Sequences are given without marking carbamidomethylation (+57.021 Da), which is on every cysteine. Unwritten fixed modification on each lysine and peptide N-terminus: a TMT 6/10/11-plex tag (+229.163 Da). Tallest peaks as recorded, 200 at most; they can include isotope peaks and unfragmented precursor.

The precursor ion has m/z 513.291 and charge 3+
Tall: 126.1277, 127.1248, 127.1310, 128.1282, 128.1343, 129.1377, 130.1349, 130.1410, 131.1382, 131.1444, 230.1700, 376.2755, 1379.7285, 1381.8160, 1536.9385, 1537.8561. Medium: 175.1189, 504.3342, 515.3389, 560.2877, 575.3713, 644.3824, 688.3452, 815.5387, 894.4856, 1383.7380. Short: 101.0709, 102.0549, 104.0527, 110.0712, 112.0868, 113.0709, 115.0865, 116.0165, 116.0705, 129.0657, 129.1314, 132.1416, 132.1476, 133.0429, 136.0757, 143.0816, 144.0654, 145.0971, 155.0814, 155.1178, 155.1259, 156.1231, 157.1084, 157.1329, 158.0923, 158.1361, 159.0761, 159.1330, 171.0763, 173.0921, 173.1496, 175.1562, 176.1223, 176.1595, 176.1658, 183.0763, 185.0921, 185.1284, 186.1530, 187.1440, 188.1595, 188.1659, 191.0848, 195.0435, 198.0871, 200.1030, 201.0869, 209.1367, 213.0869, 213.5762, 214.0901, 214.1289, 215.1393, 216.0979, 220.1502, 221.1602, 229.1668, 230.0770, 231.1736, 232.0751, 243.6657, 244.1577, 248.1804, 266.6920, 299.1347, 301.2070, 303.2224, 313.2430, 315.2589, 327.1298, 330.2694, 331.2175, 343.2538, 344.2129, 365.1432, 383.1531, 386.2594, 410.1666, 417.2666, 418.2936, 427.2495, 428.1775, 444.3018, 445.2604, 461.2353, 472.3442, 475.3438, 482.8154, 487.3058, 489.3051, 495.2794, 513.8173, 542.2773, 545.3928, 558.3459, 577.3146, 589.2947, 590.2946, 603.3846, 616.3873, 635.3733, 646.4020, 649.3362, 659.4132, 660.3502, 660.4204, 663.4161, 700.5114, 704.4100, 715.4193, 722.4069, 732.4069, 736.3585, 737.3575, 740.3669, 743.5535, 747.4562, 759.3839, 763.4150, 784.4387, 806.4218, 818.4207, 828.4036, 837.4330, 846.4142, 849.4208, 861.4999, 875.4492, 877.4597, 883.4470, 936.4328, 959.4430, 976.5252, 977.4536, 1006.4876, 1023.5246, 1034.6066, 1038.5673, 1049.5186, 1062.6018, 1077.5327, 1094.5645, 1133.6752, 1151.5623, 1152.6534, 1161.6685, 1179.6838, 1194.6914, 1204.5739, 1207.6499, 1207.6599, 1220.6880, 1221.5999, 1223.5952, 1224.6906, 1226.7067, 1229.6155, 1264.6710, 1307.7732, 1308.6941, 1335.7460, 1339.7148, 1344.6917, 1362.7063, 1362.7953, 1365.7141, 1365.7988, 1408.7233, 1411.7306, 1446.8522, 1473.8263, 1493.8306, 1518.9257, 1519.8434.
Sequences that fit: {"TLAEACMKR": "very high, 99%"}
Monoisotopic mass: 1536.8522 Da
Explained intensity: 55%
Protein match: Desmocollin-2 (DSC2, Q02487)
Location: 893-901
Taxon: Homo sapiens
Neutral mass: 1536.851 Da
Interpreted peaks: 1537.8561 (prec), 128.1343 (tag reporter), 127.1248 (tag reporter), 126.1277 (tag reporter), 130.1410 (tag reporter), 131.1444 (tag reporter), 230.1700 (tag ion), 127.1310 (tag reporter), 129.1377 (tag reporter), 128.1282 (tag reporter), 131.1382 (tag reporter), 130.1349 (tag reporter), 894.4856 (y(5)), 175.1189 (y(1)), 644.3824 (b(4)), 515.3389 (b(3)), 133.0429 (immonium C(cam)), 104.0527 (immonium M), 1207.6499 (y(8)), 444.3018 (b(2)), 715.4193 (b(5)), 331.2175 (b(1)), 1094.5645 (y(7)), 1023.5246 (y(6)), 806.4218 (y(4)-NH3), 102.0549 (immonium E), 129.1314 (tag reporter), 158.0923 (y(1)-NH3), 231.1736 (tag ion isotope), 266.6920 (y(2)++), 875.4492 (b(6)), 877.4597 (y(5)-NH3), 112.0868 (immonium R-NH3), 616.3873 (a(4)), 303.2224 (a(1)), 663.4161 (y(3)), 132.1476 (tag reporter isotope), 157.1084 (y(1)-H2O), 1006.4876 (b(7)), 132.1416 (tag reporter isotope), 176.1223 (y(1) isotope), 1077.5327 (y(7)-NH3)

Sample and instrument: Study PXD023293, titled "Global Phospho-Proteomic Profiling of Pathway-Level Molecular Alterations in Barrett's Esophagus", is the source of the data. Species of origin: Homo sapiens. Sample details: material: esophageal biopsy; multiplexed: Barrett's esophagus, paired adjacent normal and non-Barrett's control biopsies. The peptides come from proteins digested with trypsin. The instrument used was Q Exactive HF-X. The peak lists were processed by MaxQuant, which moves fragments of known charge to their 1+ m/z.